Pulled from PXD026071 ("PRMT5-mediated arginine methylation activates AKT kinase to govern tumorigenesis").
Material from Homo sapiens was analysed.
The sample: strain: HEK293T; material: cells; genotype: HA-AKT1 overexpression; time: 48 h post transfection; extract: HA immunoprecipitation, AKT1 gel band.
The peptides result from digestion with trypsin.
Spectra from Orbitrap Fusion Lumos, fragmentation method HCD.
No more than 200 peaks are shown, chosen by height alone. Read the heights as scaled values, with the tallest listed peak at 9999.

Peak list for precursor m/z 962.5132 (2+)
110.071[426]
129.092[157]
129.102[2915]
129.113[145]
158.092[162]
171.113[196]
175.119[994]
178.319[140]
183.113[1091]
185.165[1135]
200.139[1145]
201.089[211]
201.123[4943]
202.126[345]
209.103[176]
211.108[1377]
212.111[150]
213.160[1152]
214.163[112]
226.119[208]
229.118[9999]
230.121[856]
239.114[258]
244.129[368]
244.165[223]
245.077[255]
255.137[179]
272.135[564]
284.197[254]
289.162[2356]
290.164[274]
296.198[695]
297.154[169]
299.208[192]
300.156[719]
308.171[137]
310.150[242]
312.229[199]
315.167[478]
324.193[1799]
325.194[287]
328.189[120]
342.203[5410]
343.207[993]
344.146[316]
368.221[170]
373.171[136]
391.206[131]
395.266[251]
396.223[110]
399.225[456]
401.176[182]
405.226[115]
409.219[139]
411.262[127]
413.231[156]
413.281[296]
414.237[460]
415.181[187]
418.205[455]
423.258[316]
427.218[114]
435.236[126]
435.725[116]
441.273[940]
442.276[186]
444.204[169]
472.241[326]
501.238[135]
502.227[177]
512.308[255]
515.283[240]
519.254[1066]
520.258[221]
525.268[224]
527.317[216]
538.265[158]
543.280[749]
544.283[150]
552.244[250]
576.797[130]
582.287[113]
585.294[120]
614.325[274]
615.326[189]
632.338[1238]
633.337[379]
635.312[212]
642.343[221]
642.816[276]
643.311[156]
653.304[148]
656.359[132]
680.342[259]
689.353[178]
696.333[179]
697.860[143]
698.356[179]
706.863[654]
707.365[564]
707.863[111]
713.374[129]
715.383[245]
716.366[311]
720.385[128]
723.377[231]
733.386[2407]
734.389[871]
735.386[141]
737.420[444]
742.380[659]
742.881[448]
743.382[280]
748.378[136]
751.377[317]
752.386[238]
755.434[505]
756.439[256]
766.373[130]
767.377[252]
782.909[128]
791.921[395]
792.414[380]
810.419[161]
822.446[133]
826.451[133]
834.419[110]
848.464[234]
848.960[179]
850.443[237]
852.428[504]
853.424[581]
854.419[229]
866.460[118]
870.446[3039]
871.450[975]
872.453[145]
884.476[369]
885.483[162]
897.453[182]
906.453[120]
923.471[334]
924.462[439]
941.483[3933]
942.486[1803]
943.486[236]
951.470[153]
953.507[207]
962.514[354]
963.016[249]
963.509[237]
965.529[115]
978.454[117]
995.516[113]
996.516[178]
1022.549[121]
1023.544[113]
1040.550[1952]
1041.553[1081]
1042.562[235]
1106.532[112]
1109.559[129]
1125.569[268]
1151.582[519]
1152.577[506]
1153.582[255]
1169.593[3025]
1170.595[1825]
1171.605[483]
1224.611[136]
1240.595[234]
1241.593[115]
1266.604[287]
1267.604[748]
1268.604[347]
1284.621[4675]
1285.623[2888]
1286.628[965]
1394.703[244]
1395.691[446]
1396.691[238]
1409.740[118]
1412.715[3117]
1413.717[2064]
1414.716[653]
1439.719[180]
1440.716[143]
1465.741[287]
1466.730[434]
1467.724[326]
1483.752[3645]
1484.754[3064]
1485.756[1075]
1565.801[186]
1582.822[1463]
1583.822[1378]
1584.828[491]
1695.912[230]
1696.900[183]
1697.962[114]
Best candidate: EVIVAKDEVAHTLTENR
ID confidence: 0.99
Also possible: none
Formula: C82H138N24O29 | Bonds covered: 15 of 16 | Observed mass: 1923.012 Da
Ions assigned:
  110.071 immonium H
  129.113 immonium R
  158.092 y1-17
  171.113 internal VA
  175.119 y1
  185.165 internal VI-28
  200.139 internal AK
  201.123 a2
  202.126 a2 iso1
  209.103 internal AH
  211.108 b2-18
  212.111 b2-18 iso1
  213.160 internal VI
  214.163 internal VI iso1
  229.118 b2
  230.121 b2 iso1
  239.114 internal HT
  244.129 internal KD
  245.077 internal DE
  272.135 y2-17
  284.197 internal IVA
  289.162 y2
  290.164 y2 iso1
  299.208 internal VAK
  300.156 internal EVA
  308.171 internal VAH
  310.150 internal AHT
  312.229 internal VIV
  315.167 internal AKD
  324.193 b3-18
  325.194 b3-18 iso1
  342.203 b3
  343.207 b3 iso1
  344.146 internal DEV
  373.171 internal KDE
  401.176 y3-17
  409.219 internal VAHT
  414.237 internal VAKD
  415.181 internal DEVA
  418.205 y3
  423.258 b4-18
  441.273 b4
  442.276 b4 iso1
  472.241 internal KDEV
  501.238 y4-18
  502.227 y4-17
  512.308 b5
  519.254 y4
  520.258 y4 iso1
  614.325 y5-18
  615.326 y5-18 iso1
  632.338 y5
  633.337 y5 iso1
  642.816 y11^2
  697.860 y12-18^2
  698.356 y12-18^2 iso1
  706.863 y12^2
  707.365 y12^2 iso1
  707.863 y12^2 iso2
  716.366 y6-17
  733.386 y6
  734.389 y6 iso1
  735.386 y6 iso2
  737.420 b7-18
  742.380 y13^2
  742.881 y13^2 iso1
  743.382 y13^2 iso2
  755.434 b7
  756.439 b7 iso1
  782.909 y14-18^2
  791.921 y14^2
  848.464 y15^2
  848.960 y15^2 iso1
  852.428 y7-18
  853.424 y7-17
  866.460 b8-18
  870.446 y7
  871.450 y7 iso1
  872.453 y7 iso2
  884.476 b8
  885.483 b8 iso1
  923.471 y8-18
  924.462 y8-17
  941.483 y8
  942.486 y8 iso1
  943.486 y8 iso2
  953.507 precursor-18^2
  962.514 precursor^2
  963.016 precursor^2 iso1
  963.509 precursor^2 iso2
  965.529 b9-18
  1022.549 y9-18
  1023.544 y9-18 iso1
  1040.550 y9
  1041.553 y9 iso1
  1042.562 y9 iso2
  1151.582 y10-18
  1152.577 y10-18 iso1
  1153.582 y10-18 iso2
  1169.593 y10
  1170.595 y10 iso1
  1171.605 y10 iso2
  1266.604 y11-18
  1267.604 y11-17
  1268.604 y11-17 iso1
  1284.621 y11
  1285.623 y11 iso1
  1286.628 y11 iso2
  1394.703 y12-18
  1395.691 y12-17
  1396.691 y12-17 iso1
  1412.715 y12
  1413.717 y12 iso1
  1414.716 y12 iso2
  1465.741 y13-18
  1466.730 y13-17
  1467.724 y13-17 iso1
  1483.752 y13
  1484.754 y13 iso1
  1485.756 y13 iso2
  1565.801 y14-17
  1582.822 y14
  1583.822 y14 iso1
  1584.828 y14 iso2
  1695.912 y15